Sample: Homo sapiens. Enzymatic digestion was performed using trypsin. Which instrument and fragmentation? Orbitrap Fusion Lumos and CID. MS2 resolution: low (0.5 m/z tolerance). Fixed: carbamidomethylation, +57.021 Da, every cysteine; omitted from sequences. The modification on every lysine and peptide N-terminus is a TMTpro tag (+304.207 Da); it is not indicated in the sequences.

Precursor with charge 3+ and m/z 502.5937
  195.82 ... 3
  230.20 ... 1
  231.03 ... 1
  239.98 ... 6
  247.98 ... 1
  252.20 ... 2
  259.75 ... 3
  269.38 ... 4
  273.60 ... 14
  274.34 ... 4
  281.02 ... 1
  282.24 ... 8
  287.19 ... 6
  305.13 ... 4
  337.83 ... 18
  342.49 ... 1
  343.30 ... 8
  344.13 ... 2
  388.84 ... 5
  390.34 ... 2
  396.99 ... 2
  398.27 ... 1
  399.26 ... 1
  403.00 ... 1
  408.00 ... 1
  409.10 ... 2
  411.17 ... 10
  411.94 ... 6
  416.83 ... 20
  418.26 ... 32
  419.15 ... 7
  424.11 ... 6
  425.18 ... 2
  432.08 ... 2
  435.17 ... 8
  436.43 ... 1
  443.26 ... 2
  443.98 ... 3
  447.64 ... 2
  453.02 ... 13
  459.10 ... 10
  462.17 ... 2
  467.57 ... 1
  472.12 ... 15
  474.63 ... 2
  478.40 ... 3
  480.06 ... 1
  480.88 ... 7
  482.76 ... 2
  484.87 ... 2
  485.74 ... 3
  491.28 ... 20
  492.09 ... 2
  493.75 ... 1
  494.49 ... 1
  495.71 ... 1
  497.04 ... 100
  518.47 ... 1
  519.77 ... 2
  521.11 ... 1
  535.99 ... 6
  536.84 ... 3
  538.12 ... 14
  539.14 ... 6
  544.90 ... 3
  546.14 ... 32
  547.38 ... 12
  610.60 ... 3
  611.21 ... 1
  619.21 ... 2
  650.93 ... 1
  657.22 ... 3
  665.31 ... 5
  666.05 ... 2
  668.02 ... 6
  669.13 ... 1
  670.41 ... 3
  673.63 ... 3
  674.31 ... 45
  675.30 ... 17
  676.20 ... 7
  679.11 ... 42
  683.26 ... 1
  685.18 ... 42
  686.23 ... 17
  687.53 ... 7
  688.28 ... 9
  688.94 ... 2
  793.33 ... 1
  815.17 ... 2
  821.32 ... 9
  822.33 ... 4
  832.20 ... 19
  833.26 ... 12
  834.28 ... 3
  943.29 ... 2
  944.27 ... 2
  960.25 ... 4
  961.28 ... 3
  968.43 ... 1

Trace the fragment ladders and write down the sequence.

The precursor m/z of 502.5937 at charge 3+ translates to a neutral mass of 1504.759 Da.

Here is the y series, read from the C-terminus and starting from water plus a proton (19.018):
y2 287.19: +268.17 = possibly H + M (order not shown)
y3 424.11: +136.92 = H
y4 538.12: +114.01 = N
y5 685.18: +147.06 = F
y6 832.20: +147.02 = F
y7 960.25: +128.05 = Q
From the end of the y ladder to the whole peptide (MH+): 545.52 = possibly L/I + Q, after taking off the terminal +304.21 (order not shown)

Take a proton (1.007) as the start and read the b series from the N-terminus:
b1 418.26: +417.25 = L/I with the terminal +304.21
b2 546.14: +127.88 = Q
b3 674.31: +128.17 = Q
b4 821.32: +147.01 = F

That gives LQQFFNH[gap 268.17]; these steps do not settle the rest. Mass does not tell L from I, so L stands for either.

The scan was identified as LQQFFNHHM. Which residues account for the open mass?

268.17 Da is HM, whose residues add up to 268.099.
Calculated mass 1504.757 Da; observed 1504.759 Da.

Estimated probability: 99%
Labelled peaks: {"b2^2+": 273.60, "y2": 287.19, "b3^2+": 337.83, "y5^2+": 343.30, "b4^2+": 411.17, "y6^2+": 416.83, "b1": 418.26, "b1 iso1": 419.15, "y3": 424.11, "y3 iso1": 425.18, "b8^3+": 453.02, "y7^2+": 480.88, "y4": 538.12, "y4 iso1": 539.14, "y8^2+": 544.90, "b2": 546.14, "b3": 674.31, "b3 iso1": 675.30, "b8^2+": 679.11, "y5": 685.18, "y5 iso1": 686.23, "b4": 821.32, "b4 iso1": 822.33, "y6": 832.20, "y6 iso1": 833.26, "y7": 960.25}